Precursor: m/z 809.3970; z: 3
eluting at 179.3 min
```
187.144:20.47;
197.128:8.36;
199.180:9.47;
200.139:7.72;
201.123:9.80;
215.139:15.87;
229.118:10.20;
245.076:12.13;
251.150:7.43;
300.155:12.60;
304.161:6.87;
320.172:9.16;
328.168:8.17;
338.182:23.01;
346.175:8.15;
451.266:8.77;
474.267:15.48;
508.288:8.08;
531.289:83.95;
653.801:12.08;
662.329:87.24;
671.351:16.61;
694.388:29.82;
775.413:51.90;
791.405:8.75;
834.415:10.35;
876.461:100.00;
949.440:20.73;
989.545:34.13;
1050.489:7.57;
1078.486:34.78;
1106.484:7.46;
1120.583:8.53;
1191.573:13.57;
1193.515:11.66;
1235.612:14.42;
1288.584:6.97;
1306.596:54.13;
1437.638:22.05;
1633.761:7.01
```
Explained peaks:
- 304.161: y2+
- 474.267: y4+
- 531.289: y5+
- 662.329: y6+
- 775.413: y7+
- 876.461: y8+
- 989.545: y9+
- 1120.583: y10+
- 1235.612: y11+
- 201.123: b2+
- 338.182: b3+
- 451.266: b4+
- 508.288: b5+
- 671.351: b6+
- 834.415: b7+
- 949.440: b8+
- 1078.486: b9+
- 1191.573: b10+
- 1306.596: b11+
- 653.801: b11++
- 1437.638: b12+
- 320.172: b3-H2O+
- 1288.584: b11-H2O+
- 1633.761: b14-H2O+
- 1050.489: a9+
- 187.144: internal LT-CO
- 197.128: internal LT-H2O
- 215.139: internal LT
- 229.118: internal LD
- 245.076: internal DE
- 251.150: internal HL
- 300.155: internal GLE
Top candidate: ISHLGYYDELDMLTLMGGLER (confidence 99%)
PTMs: none; Elemental formula: C107H168N26O34S2; Theoretical neutral mass: 2425.1658 Da; Precursor error: +1.4 ppm; Explained intensity: 89%; Bonds covered: 17 of 20; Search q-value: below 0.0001; From protein: Aminotransferase, class V (CT0070, Q8KG98); Protein's organism: Chlorobaculum tepidum; Observed mass: 2425.169 Da; Residues whose order the peaks leave open: I1-S2, G18-L19, E20-R21

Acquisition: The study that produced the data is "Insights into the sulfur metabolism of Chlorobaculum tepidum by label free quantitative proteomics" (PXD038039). The biological material was derived from Chlorobaculum tepidum TLS. The sample: material: whole cell lysate; time: 20 hours post incubation. The proteins had been digested by trypsin. Fragmented using HCD.